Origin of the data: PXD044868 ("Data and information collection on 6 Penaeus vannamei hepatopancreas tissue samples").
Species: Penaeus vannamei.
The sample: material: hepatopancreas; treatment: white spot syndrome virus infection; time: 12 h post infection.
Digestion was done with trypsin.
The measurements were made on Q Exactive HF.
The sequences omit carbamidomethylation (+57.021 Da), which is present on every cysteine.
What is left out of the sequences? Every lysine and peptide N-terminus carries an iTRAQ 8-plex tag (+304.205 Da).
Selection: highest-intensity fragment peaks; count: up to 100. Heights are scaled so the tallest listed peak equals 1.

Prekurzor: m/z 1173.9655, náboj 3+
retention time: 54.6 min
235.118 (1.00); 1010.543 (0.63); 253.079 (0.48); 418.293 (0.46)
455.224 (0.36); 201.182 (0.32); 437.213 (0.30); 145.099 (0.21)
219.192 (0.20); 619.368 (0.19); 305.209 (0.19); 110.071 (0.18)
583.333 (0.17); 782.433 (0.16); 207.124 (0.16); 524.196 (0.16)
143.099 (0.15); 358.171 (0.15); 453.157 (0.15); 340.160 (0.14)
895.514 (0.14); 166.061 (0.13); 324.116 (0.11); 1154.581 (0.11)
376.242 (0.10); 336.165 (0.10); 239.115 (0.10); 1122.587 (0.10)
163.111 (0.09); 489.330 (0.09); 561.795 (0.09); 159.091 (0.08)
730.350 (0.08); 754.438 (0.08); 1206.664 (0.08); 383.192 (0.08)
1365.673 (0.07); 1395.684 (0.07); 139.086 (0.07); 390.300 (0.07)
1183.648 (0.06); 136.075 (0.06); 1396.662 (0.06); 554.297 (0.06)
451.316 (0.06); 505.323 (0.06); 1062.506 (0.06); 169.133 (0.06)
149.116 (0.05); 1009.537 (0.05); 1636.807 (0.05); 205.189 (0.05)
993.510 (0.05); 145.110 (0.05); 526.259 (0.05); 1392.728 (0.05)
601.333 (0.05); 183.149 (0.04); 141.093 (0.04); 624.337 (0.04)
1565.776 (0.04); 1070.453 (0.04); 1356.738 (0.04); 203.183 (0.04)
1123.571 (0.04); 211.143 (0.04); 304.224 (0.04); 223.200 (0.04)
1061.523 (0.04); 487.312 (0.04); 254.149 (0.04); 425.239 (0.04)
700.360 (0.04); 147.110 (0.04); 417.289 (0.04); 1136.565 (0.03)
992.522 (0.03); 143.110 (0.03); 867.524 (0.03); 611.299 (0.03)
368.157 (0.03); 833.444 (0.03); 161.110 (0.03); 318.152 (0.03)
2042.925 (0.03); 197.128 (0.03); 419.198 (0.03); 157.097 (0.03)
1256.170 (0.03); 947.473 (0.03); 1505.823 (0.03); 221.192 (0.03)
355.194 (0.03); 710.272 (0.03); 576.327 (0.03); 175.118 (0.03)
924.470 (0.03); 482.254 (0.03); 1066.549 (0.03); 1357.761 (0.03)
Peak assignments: [(358.171, "y3"), (455.224, "y4"), (526.259, "y5"), (730.350, "y7"), (1154.581, "y11"), (418.293, "b1"), (505.323, "b2"), (619.368, "b3"), (782.433, "b4"), (895.514, "b5"), (1010.543, "b6"), (1206.664, "b8"), (1392.728, "b10"), (1505.823, "b11"), (1183.648, "b15²⁺"), (340.160, "y3-H2O"), (437.213, "y4-H2O"), (1136.565, "y11-H2O"), (487.312, "b2-H2O"), (993.510, "b6-NH3"), (390.300, "a1"), (754.438, "a4"), (867.524, "a5"), (254.149, "int(PVG)"), (318.152, "int(PHT-H2O)"), (336.165, "int(PHT)"), (383.192, "int(PVGE)"), (425.239, "int(LDPV)"), (624.337, "int(PVGELQ)"), (110.071, "imm(H)"), (136.075, "imm(Y)"), (159.091, "imm(W)")]
Matches:
  LSNYLDPVGELQWNKPIVDGFAPHTT (0.99)
Chemical formula: C148[13C]14H247N39[15N]2O46 | Theoretical neutral mass: 3518.8659 Da | Matched intensity: 40% | Peptide ends: one end was not made by the enzyme